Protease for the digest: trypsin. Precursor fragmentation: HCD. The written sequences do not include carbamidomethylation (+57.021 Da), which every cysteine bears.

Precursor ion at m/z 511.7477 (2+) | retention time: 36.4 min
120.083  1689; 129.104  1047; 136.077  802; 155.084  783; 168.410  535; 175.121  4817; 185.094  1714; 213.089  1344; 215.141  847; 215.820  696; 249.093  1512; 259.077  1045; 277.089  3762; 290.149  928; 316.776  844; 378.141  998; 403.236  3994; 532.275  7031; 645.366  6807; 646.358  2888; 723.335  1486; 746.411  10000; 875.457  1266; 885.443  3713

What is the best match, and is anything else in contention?
M[Oxidation]ETLEIDR
P(correct): 99%

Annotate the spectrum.
175.121 [y1+], 290.149 [y2+], 403.236 [y3+], 532.275 [y4+], 645.366 [y5+], 746.411 [y6+], 875.457 [y7+], 277.089 [b2+], 378.141 [b3+], 213.089 [b2-CH4SO+], 259.077 [b2-H2O+], 249.093 [a2+], 215.141 [int(TL)]